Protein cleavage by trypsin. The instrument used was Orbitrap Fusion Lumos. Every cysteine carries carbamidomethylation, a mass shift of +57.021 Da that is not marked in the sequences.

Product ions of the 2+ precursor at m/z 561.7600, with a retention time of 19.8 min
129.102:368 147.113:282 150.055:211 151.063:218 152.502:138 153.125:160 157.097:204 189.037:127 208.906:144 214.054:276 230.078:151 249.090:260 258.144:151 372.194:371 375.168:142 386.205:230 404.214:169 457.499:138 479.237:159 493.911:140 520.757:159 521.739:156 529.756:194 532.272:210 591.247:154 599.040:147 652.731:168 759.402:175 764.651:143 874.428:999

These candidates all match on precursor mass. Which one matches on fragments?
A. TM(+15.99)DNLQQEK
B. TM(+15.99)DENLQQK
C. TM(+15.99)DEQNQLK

Final answer: A, TM(+15.99)DNLQQEK. Compare the matched b and y ions: 7 for A, 4 for B and 4 for C.

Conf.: 0.99
Annotated peaks: 147.11 y1, 404.21 y3, 532.27 y4, 759.40 y6, 874.43 y7, 249.09 b2, 591.25 b5, 129.10 y1-18, 258.14 y2-18, 386.21 y3-18, 529.76 prec-64^2, 230.08 internal DN